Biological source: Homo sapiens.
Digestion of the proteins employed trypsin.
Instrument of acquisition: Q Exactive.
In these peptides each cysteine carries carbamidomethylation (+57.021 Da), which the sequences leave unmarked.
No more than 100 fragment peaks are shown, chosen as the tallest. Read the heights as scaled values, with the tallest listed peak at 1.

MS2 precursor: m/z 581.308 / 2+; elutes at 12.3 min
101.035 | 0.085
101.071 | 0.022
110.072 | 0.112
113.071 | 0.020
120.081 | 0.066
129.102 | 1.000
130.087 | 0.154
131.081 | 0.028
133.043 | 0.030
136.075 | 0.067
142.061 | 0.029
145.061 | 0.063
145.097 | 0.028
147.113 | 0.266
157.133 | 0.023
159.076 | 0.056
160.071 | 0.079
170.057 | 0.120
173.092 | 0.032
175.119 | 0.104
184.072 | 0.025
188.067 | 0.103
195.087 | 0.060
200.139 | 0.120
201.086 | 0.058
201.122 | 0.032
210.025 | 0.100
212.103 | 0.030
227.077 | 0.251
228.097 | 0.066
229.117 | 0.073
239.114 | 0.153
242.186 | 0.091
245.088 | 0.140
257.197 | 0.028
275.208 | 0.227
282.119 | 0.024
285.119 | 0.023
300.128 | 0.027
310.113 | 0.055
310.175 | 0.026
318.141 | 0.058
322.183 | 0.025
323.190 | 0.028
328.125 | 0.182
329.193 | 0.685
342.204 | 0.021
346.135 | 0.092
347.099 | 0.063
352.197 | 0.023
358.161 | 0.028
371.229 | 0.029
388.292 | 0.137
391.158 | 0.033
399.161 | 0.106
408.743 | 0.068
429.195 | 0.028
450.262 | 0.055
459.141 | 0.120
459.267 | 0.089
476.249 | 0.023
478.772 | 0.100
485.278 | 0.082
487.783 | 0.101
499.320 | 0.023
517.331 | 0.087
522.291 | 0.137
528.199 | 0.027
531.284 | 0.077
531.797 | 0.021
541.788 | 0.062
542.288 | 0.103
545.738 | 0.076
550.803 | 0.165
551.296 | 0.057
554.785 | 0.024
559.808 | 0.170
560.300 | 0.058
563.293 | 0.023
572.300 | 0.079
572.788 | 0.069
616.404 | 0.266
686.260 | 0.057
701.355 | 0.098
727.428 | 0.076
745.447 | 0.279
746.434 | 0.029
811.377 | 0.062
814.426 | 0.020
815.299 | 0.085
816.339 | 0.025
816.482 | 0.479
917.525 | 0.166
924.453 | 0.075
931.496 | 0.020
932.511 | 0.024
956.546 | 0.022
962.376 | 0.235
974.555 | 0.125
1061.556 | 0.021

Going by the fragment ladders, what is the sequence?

A precursor at m/z 581.308 with charge 2+ means a neutral mass of 1160.601 Da.

y series, reading in from the C-terminus, initial value water plus a proton (19.018):
y1 147.113: +128.095 = K
y2 275.208: +128.095 = K
y3 388.292: +113.084 = L/I
y4 517.331: +129.039 = E
y5 616.404: +99.073 = V
y6 745.447: +129.043 = E
y7 816.482: +71.035 = A
y8 917.525: +101.043 = T
y9 974.555: +57.030 = G
Whole peptide (MH+) minus the last y ion: 187.05 = a stretch of undetermined residues

b ladder, starting at 1.007 for a proton, read from the N-terminus:
b1 101.035: +100.028 = G with the terminal +43.01
b2 188.067: +87.032 = S
b3 245.088: +57.021 = G
b4 346.135: +101.047 = T

Answer: the peptide is [Carbamyl]-GSGTAEVELKK, with calculated mass 1160.604 Da. The steps do not tell L from I, so the letters chosen there are not shown by the ladders.

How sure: fairly high
Labelled peaks: 101.035: b1, 129.102: y1-H2O, 130.087: y1-NH3, 131.081: internal GT-CO, 145.061: internal SG, 145.097: internal TA-CO, 147.113: y1, 159.076: internal GT, 160.071: a2, 170.057: b2-H2O, 173.092: internal TA, 188.067: b2, 201.086: internal AE, 201.122: internal EV-CO, 227.077: b3-H2O, 229.117: internal EV, 242.186: internal LK, 245.088: b3, 257.197: y2-H2O, 275.208: y2, 318.141: a4, 328.125: b4-H2O, 342.204: internal VEL, 346.135: b4, 358.161: internal EVE, 371.229: internal ELK, 388.292: y3, 399.161: b5-H2O, 408.743: y7^2, 429.195: internal AEVE, 450.262: y8-H2O^2, 459.267: y8^2, 478.772: y9-H2O^2, 487.783: y9^2, 499.320: y4-H2O, 517.331: y4, 522.291: y10-H2O^2, 528.199: b6-H2O, 572.300: p-H2O^2, 572.788: p-NH3^2, 616.404: y5, 727.428: y6-H2O, 745.447: y6, 816.482: y7, 917.525: y8, 956.546: y9-H2O, 974.555: y9